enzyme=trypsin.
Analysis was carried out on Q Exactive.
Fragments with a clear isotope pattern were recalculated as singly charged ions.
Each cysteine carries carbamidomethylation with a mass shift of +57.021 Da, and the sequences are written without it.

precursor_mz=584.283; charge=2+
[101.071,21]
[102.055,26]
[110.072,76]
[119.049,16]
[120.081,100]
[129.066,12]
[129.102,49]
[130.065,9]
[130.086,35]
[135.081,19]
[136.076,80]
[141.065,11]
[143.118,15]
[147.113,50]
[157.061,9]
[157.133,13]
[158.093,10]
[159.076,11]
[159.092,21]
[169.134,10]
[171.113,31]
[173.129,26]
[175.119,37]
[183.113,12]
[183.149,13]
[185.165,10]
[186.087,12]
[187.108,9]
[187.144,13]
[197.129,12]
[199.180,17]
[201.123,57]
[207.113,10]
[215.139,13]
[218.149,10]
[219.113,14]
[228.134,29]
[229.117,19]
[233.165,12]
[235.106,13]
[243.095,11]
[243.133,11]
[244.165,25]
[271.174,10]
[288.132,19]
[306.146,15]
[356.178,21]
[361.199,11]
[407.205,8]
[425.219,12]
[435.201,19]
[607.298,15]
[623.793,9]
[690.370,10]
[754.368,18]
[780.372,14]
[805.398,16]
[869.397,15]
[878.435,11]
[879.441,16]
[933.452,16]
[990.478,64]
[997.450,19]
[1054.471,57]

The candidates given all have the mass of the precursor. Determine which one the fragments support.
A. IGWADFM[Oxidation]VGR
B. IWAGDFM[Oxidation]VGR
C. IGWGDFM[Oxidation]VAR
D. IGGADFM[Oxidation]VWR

Candidate D, IGGADFM[Oxidation]VWR. In terms of matched b and y ions, the counts are 4 for A, 2 for B, 5 for C and 10 for D.

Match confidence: confident
Peaks accounted for: y1 +R (175.119), y2 +W (361.199), y4 +M[Oxidation]V (607.298), y5 +F (754.368), y6 +D (869.397), y6²⁺ (435.201), y8 +GA (997.450), y9 +G (1054.471), b2 +IG (171.113), b3 +G (228.134), y1-NH3 (158.093), y5-CH4SO (690.370), y6-CH4SO (805.398), y8-CH4SO (933.452), y9-CH4SO (990.478), a2 (143.118), internal GGA (186.087), immonium F (120.081), immonium W (159.092)